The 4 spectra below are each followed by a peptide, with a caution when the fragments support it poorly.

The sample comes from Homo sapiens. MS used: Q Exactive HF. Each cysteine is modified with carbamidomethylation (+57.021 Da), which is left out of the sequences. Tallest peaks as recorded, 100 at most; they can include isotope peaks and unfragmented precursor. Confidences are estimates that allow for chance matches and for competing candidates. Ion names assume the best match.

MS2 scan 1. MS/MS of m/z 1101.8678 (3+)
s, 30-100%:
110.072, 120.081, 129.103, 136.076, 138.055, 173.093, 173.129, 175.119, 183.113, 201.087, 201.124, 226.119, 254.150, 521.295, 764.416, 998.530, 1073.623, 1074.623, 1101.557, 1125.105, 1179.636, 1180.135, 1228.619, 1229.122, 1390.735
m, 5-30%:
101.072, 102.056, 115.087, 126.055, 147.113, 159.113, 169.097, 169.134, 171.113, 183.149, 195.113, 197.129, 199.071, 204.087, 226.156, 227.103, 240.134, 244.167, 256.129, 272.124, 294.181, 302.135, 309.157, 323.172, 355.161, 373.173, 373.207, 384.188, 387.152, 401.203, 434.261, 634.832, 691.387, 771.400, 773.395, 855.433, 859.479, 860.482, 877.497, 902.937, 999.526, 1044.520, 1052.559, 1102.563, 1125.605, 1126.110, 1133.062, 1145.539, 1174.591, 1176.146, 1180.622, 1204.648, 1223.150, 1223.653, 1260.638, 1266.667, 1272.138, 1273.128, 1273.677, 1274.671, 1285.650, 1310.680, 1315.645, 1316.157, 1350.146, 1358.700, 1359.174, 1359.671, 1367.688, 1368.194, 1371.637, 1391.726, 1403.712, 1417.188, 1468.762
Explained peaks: 102.056 [imm E], 129.103 [y1-18], 147.113 [y1], 173.129 [a2], 183.113 [b2-18], 201.124 [b2], 244.167 [a3], 254.150 [b3-18], 256.129 [internal PTG], 272.124 [internal AEA], 302.135 [internal TAE], 373.173 [internal TAEA], 373.207 [a4], 387.152 [internal AEAD], 401.203 [b4], 434.261 [y4], 521.295 [y5], 764.416 [y8], 859.479 [y9-18], 860.482 [y9-18 13C], 877.497 [y9], 1044.520 [y20^2], 1073.623 [y11], 1074.623 [y11 13C], 1179.636 [y24-98^2], 1180.135 [y24-98^2 13C], 1180.622 [y24-98^2 13C2], 1204.648 [y12], 1223.150 [y25-98^2], 1223.653 [y25-98^2 13C], 1228.619 [y24^2], 1229.122 [y24^2 13C], 1266.667 [y26-98^2], 1272.138 [y25^2], 1273.677 [y13-98], 1274.671 [y13-98 13C], 1315.645 [y26^2], 1316.157 [y26^2 13C], 1350.146 [y27-18^2], 1359.174 [y27^2], 1359.671 [y27^2 13C], 1367.688 [y28-98^2], 1368.194 [y28-98^2 13C]
Top hit: VTAEADSSSPTGILATSESKS[Phospho]MPVLGSVSSVTK (fair); VTAEADSSSPTGILATSES[Phospho]KSMPVLGSVSSVTK (speculative); VTAEADSSSPTGILATS[Phospho]ESKSMPVLGSVSSVTK (speculative); VTAEADSSSPTGILAT[Phospho]SESKSMPVLGSVSSVTK (speculative)

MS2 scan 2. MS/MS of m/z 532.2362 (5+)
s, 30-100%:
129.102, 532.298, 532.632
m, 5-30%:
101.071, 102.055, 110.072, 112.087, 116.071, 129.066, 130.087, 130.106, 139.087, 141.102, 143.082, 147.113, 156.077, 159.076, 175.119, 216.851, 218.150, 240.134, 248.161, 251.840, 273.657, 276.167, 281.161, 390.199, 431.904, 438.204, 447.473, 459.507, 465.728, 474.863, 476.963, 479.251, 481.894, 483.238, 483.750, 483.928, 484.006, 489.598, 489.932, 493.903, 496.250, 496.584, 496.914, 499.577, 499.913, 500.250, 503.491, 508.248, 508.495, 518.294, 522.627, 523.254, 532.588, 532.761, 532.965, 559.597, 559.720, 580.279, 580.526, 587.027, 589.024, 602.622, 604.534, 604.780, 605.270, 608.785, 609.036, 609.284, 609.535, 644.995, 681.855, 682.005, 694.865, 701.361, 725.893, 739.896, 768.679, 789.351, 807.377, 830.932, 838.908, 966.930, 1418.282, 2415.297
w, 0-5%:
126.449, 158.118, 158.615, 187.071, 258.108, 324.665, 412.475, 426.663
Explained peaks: no ion series assigned
Top hit: unidentified

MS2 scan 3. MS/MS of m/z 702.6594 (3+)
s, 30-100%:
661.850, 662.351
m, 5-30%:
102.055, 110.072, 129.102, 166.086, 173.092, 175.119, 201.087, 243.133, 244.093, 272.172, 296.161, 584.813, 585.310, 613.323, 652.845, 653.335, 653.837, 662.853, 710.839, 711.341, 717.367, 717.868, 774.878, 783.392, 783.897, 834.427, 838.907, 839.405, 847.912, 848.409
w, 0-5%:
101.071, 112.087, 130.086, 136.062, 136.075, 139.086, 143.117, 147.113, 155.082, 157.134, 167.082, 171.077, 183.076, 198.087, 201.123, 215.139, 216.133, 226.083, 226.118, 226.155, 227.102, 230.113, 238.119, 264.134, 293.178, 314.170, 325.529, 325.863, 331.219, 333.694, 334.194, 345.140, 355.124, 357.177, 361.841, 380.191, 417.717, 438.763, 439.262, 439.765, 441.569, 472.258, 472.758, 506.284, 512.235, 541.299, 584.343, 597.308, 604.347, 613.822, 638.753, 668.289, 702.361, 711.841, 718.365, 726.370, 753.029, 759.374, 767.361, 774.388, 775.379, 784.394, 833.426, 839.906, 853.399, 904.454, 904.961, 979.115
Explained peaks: 101.071 [imm Q], 102.055 [a1], 112.087 [imm R-17], 155.082 [internal PG], 173.092 [a2], 175.119 [y1], 183.076 [b2-18], 201.087 [b2], 201.123 [internal LS], 215.139 [internal TL], 226.083 [internal EN-18], 226.118 [internal PQ], 227.102 [internal EP], 243.133 [internal LE], 244.093 [internal EN], 296.161 [b3-18], 314.170 [b3], 331.219 [y2], 357.177 [internal LEN], 380.191 [internal PGPQ], 472.258 [y10-98^2], 472.758 [y10-98^2 13C], 512.235 [y10-18^2], 584.813 [y12-98^2], 585.310 [y12-98^2 13C], 613.323 [y13-98^2], 613.822 [y13-98^2 13C], 661.850 [y14-98^2], 662.351 [y14-98^2 13C], 662.853 [y14-98^2 13C2], 668.289 [b6-18], 710.839 [y14^2], 711.341 [y14^2 13C], 711.841 [y14^2 13C2], 726.370 [y15-98^2], 783.392 [y16-98^2], 783.897 [y16-98^2 13C], 784.394 [y16-98^2 13C2], 847.912 [y17-98^2], 848.409 [y17-98^2 13C], 904.454 [y18-98^2], 904.961 [y18-98^2 13C]
Top hit: EALENEPGPQGTLSGAGS[Phospho]RR (tentative); EALENEPGPQGTLS[Phospho]GAGSRR (speculative); EALENEPGPQGT[Phospho]LSGAGSRR (speculative)

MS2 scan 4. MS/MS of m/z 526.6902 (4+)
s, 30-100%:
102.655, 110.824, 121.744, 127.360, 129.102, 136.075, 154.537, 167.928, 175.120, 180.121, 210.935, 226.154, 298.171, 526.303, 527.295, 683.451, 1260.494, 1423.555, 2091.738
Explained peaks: no ion series assigned
Top hit: none found